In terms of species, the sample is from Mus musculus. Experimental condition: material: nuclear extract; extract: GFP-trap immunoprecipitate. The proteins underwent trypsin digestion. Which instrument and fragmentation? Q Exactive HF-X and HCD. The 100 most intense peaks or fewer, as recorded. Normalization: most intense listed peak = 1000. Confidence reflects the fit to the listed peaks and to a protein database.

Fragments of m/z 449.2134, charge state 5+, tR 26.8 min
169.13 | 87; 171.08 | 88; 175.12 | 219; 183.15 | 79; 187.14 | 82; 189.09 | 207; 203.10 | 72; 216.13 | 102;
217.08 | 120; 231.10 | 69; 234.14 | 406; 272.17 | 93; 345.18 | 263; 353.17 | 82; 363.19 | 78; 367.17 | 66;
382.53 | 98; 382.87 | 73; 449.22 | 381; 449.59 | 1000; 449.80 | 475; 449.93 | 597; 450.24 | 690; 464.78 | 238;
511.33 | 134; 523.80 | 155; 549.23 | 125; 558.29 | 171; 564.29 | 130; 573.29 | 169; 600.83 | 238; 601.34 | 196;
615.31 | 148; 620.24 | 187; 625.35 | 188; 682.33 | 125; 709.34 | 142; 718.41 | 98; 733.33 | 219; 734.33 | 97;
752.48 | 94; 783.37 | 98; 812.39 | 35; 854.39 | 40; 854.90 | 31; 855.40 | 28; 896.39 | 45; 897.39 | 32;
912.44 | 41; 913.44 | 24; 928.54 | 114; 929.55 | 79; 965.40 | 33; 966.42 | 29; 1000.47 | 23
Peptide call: SEEHHLYSNPVREEATESK
Reliability: highly likely
PTMs: none; Elemental formula: C94H144N28O36; Calculated mass: 2241.0298 Da; Precursor error: +0.4 ppm; Taxon: Mus musculus; Precursor neutral mass: 2241.031 Da; Order not fixed by the main ion series: S1-E2, E3-H5, S8-N9, P10-E14, A15-T16, S18-K19
Peak annotations: 189.09 [a2]; 203.10 [int. TE-28]; 216.13 [y2-18]; 217.08 [b2]; 231.10 [int. TE]; 234.14 [y2]; 345.18 [y3-18]; 363.19 [y3]; 367.17 [b6^2+]; 382.53 [y10^3+]; 382.87 [y10^3+ isotope]; 549.23 [b9^2+]; 564.29 [y10-18^2+]; 573.29 [y10^2+]; 620.24 [b5]; 733.33 [b6]; 734.33 [b6 isotope]; 854.39 [b14^2+]; 854.90 [b14^2+ isotope]; 855.40 [b14^2+ 2nd isotope]; 896.39 [b7]; 897.39 [b7 isotope]